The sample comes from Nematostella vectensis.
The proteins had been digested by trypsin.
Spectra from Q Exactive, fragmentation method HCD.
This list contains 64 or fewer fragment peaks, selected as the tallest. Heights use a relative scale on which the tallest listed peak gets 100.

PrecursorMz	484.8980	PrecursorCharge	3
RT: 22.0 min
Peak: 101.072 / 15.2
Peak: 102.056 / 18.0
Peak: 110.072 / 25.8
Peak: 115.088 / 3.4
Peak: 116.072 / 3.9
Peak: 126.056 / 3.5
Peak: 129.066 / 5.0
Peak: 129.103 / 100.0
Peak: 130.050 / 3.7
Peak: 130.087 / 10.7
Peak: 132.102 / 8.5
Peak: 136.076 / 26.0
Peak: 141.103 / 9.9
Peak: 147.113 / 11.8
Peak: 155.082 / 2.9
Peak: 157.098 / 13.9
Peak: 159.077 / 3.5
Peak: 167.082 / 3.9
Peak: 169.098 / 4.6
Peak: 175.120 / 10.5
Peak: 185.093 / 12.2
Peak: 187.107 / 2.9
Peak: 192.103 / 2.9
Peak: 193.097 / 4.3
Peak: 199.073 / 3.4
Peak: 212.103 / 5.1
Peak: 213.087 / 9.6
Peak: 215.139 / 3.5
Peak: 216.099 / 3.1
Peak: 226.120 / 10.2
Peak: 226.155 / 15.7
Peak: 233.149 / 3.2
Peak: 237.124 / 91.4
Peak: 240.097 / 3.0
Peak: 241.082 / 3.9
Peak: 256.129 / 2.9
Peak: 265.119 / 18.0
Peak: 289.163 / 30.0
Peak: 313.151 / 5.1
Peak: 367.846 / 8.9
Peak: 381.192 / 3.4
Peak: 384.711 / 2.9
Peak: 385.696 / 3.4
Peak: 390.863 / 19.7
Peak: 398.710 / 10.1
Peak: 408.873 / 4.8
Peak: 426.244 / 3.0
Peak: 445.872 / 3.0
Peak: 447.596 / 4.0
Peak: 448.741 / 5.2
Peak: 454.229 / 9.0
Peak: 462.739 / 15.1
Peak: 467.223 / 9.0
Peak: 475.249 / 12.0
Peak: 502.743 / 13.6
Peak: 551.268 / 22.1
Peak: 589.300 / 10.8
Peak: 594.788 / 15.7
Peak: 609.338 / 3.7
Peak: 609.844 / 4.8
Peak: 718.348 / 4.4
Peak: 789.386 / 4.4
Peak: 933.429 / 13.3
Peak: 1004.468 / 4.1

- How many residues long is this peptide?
  It has 14 residues.

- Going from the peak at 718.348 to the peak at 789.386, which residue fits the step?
  Taking the difference yields 71.038, in agreement with alanine (A), residue mass 71.037.

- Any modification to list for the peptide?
  None.

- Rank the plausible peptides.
  1) TYSPAGSAEGKDNR - very high, 99%

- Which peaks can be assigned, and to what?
  175.12 [y1+ +R]; 289.16 [y2+ +N]; 589.30 [y5+ +GKD]; 718.35 [y6+ +E]; 789.39 [y7+ +A]; 933.43 [y9+ +GS]; 467.22 [y9++]; 1004.47 [y10+ +A]; 502.74 [y10++]; 551.27 [y11++ +P]; 367.85 [y11+++]; 594.79 [y12++ +S]; 265.12 [b2+ +TY]; 237.12 [a2+]; 216.10 [int(AGS)]; 226.12 [int(PAG)]; 256.13 [int(SPA)]; 313.15 [int(SPAG)]; 102.06 [immonium E]; 136.08 [immonium Y]